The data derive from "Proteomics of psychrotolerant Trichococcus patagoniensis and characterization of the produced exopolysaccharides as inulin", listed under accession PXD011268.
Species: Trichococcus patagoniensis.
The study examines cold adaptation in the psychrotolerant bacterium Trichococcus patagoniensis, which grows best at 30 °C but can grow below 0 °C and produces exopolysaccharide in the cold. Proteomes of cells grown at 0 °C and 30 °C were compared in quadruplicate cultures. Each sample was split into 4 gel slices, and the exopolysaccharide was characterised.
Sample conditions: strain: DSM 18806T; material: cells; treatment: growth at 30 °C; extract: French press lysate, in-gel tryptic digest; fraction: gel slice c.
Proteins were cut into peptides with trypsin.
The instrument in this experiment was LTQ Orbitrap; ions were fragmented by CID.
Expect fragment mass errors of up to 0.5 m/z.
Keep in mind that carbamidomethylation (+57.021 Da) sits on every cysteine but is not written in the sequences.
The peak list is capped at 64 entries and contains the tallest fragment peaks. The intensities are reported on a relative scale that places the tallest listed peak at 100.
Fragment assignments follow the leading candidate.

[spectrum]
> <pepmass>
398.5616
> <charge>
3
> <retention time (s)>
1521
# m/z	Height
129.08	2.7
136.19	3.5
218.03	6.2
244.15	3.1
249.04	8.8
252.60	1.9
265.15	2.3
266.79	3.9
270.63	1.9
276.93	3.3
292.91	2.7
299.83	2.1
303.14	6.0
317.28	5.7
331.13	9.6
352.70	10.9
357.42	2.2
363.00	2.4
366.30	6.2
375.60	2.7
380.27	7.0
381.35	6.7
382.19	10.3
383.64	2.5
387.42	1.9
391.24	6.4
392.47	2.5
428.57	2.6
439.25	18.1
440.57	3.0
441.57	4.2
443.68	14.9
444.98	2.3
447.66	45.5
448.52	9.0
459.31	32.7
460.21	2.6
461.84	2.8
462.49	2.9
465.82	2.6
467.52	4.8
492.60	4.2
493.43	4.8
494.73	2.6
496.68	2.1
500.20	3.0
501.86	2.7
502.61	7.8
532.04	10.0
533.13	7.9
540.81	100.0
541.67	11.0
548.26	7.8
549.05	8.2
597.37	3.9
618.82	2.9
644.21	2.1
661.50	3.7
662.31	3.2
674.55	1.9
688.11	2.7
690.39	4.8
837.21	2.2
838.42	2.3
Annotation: y_2 244.15, a_2 249.04, b_2 276.93, b_5(2+) 331.13, y_3 391.24, y_8(2+) 459.31, b_4 or y_9-18(2+) 532.04, y_9(2+) 540.81
Candidates:
  IYRVEAAFPK - near certain, 99%
Error: +2.1 ppm; Share of listed intensity explained: 37%; Cleavages seen: 5 of 9; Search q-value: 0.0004; Protein match: tRNA (guanine-N(7)-)-methyltransferase (trmB, A0A2T5IQW2); Protein's organism: Trichococcus patagoniensis; Observed mass: 1192.663 Da; Residues whose order the peaks leave open: R3-E5, P9-K10